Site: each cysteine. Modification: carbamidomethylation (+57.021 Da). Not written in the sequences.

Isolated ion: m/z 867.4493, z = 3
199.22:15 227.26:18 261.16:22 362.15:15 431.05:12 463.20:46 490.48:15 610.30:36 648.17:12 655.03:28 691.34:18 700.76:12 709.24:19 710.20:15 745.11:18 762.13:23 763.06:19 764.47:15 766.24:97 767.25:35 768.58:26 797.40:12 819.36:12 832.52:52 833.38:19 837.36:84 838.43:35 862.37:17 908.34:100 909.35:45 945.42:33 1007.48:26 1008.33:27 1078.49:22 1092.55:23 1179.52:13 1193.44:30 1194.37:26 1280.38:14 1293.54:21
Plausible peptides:
  SGKLDM[+15.9949]AILFSEVDAVAAGVFTTNK | 99%
Modified residues: oxidation on M6; Monoisotopic mass: 2599.3204 Da; Precursor error: +2.2 ppm; Share of listed intensity explained: 77%; Bond coverage: 17 of 24; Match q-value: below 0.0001; Protein's organism: Filifactor alocis; Precursor neutral mass: 2599.326 Da; Residues whose order the peaks leave open: S1-M6, A7-I8, N24-K25
Assignments: y2 261.16, y3 362.15, y4 463.20, y5 610.30, y6 709.24, y7 766.24, y8 837.36, y9 908.34, y10 1007.48, y11 1078.49, y12 1193.44, b6 648.17, b8 832.52, b9 945.42, b10 1092.55, b11 1179.52, b12^2+ 655.03, b14^2+ 762.13, b15^2+ 797.40, y6-H2O or a7 691.34, y7 13C 767.25, b8 13C 833.38, y8 13C 838.43, y9 13C 909.35, y12 13C 1194.37

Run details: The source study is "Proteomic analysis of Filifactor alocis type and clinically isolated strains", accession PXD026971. The sample was taken from Filifactor alocis. Experimental condition: material: cells; medium: fastidious anaerobe agar; time: 3 days; extract: tryptic digest (PreOmics iST). Proteins were subjected to digestion with trypsin. Peptides were fragmented with HCD and the spectra were recorded on Orbitrap Fusion. Fragment m/z values are accurate only to about 0.5.